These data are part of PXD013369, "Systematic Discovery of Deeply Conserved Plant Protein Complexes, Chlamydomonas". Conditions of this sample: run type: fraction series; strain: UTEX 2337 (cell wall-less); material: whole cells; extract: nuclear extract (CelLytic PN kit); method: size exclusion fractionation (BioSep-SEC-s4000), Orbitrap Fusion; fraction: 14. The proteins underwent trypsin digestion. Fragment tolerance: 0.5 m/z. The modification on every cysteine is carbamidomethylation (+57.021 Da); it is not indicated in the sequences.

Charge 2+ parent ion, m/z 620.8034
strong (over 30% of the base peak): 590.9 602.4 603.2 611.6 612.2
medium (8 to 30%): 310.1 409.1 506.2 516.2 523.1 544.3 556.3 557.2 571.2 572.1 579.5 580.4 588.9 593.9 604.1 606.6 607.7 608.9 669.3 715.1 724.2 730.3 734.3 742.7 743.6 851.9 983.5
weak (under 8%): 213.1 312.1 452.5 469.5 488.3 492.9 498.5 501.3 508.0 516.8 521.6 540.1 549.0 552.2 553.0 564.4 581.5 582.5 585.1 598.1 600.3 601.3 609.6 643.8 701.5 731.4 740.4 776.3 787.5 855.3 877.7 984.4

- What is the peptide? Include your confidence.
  {"EKQDAYALM[Oxidation]R": "99%"}

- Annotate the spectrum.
  611.6: prec-H2O²⁺
556.3: y9²⁺
669.3: y5
983.5: y8
506.2: y4
572.1: b5
740.4: y6
501.3: b4
855.3: y7
488.3: y4-H2O
984.4: y8 iso1

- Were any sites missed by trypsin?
  Cleavage was missed after K2, for a total of 1.

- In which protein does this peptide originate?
  Uncharacterized protein (CHLRE_04g217914v5, A0A2K3DTF4), residues 1010 to 1019.